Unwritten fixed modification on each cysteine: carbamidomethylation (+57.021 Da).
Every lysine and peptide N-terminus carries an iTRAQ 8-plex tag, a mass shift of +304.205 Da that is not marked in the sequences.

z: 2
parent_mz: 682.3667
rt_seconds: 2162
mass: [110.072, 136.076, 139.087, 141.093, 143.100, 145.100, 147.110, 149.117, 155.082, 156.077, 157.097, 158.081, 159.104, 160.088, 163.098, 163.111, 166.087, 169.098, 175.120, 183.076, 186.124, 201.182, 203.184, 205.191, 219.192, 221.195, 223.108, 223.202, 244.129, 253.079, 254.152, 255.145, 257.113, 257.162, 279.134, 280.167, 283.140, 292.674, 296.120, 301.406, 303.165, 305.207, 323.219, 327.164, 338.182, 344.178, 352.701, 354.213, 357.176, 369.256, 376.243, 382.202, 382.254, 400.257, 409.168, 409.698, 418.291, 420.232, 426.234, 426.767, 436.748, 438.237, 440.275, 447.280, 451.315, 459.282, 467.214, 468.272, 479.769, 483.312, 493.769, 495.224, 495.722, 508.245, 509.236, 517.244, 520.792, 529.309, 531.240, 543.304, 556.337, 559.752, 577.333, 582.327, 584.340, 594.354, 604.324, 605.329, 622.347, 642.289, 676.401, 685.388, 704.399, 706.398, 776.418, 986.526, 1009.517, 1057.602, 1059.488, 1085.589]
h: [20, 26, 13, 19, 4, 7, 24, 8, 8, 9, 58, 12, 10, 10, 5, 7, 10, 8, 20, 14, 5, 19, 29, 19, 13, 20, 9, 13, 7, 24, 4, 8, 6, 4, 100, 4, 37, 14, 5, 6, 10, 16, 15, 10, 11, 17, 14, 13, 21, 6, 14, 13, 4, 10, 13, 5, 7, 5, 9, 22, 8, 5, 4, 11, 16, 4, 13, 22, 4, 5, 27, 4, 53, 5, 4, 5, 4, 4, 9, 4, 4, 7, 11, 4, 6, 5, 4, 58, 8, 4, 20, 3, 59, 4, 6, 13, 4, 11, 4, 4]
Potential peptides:
1) YHVPANVPY, probability 95%
Calculated monoisotopic mass: 1362.7239 Da
Bond coverage: 6 of 8
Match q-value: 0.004
Fragment assignments: y2 = 279.134 | b3 = 704.399 | b2 = 605.329 | internal PAN = 283.140 | b6^2+ = 493.769 | immonium Y = 136.076 | b1 = 468.272 | immonium H = 110.072 | a3 = 676.401 | b6 = 986.526 | a7 = 1057.602 | a2 = 577.333 | b5^2+ = 436.748 | b7 = 1085.589 | b7^2+ = 543.304 | a1 = 440.275

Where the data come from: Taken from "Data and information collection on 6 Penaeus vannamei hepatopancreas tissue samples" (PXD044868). In terms of species, the sample is from Penaeus vannamei. Sample details: material: hepatopancreas; treatment: white spot syndrome virus infection; time: 12 h post infection. Proteolytic enzyme: trypsin. Instrument used: Q Exactive HF.